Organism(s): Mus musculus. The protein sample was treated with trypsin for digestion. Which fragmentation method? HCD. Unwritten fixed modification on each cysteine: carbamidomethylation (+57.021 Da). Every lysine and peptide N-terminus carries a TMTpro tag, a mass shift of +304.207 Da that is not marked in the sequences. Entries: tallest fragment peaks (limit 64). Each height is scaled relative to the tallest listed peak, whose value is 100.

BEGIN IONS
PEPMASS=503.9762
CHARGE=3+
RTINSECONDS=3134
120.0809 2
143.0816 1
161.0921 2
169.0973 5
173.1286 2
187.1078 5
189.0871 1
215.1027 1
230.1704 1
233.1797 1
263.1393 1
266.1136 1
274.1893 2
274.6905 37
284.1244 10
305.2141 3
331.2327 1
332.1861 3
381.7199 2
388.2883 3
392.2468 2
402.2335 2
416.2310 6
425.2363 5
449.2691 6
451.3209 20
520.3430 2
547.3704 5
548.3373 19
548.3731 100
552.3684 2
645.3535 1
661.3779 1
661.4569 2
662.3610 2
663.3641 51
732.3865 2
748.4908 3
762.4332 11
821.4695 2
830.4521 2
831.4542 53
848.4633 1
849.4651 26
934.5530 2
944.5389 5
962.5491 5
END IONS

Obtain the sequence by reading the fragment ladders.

Given a precursor m/z of 503.9762 and a charge of 3+, the neutral mass equals 1508.907 Da.

Stepping through the y ions from the C-terminus, beginning from water plus a proton (19.018):
y1 451.3209: +432.3031 = K(+304.21)
y2 548.3731: +97.0522 = P
y3 661.4569: +113.0838 = L/I
y4 748.4908: +87.0339 = S
Interval from the last y ion to the full peptide (MH+): 761.42 = unidentified residues

b ladder, starting at 1.007 for a proton, read from the N-terminus:
b1 392.2468: +391.2395 = S with the terminal +304.21
b2 449.2691: +57.0223 = G
b3 548.3373: +99.0682 = V
b4 663.3641: +115.0268 = D
b5 762.4332: +99.0691 = V
b6 849.4651: +87.0319 = S
b7 962.5491: +113.0840 = L/I
MH+ less water exceeds the last b ion by 529.35, corresponding to a gap that fits K(+304.21) + P (order open)

Result: SGVDVSLPK, 1508.906 Da (calculated). The ladders do not distinguish L from I.

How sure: 99%
Ions assigned: 169.0973 = internal VS-H2O, 187.1078 = internal VS, 215.1027 = internal VD, 274.6905 = y2++, 305.2141 = whole tag, 331.2327 = y3++, 392.2468 = b1, 449.2691 = b2, 451.3209 = y1, 520.3430 = a3, 548.3373 = b3, 548.3731 = y2, 645.3535 = b4-H2O, 661.4569 = y3, 663.3641 = b4, 748.4908 = y4, 762.4332 = b5, 821.4695 = a6, 831.4542 = b6-H2O, 849.4651 = b6, 934.5530 = a7, 944.5389 = b7-H2O, 962.5491 = b7